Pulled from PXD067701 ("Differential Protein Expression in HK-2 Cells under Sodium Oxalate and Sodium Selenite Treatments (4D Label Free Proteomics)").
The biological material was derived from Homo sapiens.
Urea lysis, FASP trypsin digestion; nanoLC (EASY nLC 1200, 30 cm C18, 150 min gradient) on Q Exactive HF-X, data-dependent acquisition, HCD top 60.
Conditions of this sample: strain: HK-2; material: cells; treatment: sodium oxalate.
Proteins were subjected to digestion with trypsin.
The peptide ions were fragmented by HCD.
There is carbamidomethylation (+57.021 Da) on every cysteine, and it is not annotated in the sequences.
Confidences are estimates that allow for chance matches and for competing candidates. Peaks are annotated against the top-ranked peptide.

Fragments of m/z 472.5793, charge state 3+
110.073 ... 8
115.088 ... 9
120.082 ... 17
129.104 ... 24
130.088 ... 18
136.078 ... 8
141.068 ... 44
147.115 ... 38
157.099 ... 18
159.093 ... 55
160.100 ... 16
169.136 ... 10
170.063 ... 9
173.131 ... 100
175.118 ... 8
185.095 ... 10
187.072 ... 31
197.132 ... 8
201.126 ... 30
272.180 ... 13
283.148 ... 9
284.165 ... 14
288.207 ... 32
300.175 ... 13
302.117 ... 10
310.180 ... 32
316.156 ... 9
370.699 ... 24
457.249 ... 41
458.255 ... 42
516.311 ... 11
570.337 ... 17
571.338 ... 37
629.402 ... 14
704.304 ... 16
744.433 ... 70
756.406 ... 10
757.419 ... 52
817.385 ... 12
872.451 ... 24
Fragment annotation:
147.115 → y(1)+
129.104 → y(1)-H2O+
130.088 → y(1)-NH3+
157.099 → a(2)+
284.165 → b(3)+
817.385 → y(6)+
185.095 → b(2)+
110.073 → imm(H)
Shortlist:
1. SPVTTLLECMHK [90%]
Mods: only the fixed ones
Monoisotopic mass: 1414.6949 Da
Error: +15.0 ppm
Backbone bonds with an ion: 4 of 11
Protein match: Double-stranded RNA-specific adenosine deaminase (ADAR, P55265)
Position in protein: 614-625
Species: Homo sapiens